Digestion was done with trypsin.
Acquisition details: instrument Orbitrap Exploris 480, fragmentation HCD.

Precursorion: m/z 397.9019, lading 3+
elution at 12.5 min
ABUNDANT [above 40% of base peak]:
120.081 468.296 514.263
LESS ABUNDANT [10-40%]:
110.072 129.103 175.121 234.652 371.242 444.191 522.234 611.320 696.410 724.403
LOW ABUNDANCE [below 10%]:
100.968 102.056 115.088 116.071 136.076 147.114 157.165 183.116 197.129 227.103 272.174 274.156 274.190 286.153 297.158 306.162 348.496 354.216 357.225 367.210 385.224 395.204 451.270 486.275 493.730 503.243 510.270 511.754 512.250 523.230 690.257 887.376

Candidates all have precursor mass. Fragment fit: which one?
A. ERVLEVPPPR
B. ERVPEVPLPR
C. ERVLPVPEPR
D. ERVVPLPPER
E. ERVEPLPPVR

ERVEPLPPVR, choice E.

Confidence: firm, 99%
Interpreted peaks: 102.056 a1, 175.121 y1, 197.129 internal-PV, 227.103 internal-EP, 234.652 y4^2+, 274.190 y2, 286.153 b2, 297.158 b5-H2O^2+, 306.162 b5^2+, 354.216 y3-NH3, 357.225 a3, 367.210 b3-H2O, 371.242 y3, 385.224 b3, 451.270 y4-NH3, 468.296 y4, 514.263 b4, 611.320 b5, 696.410 a6, 724.403 b6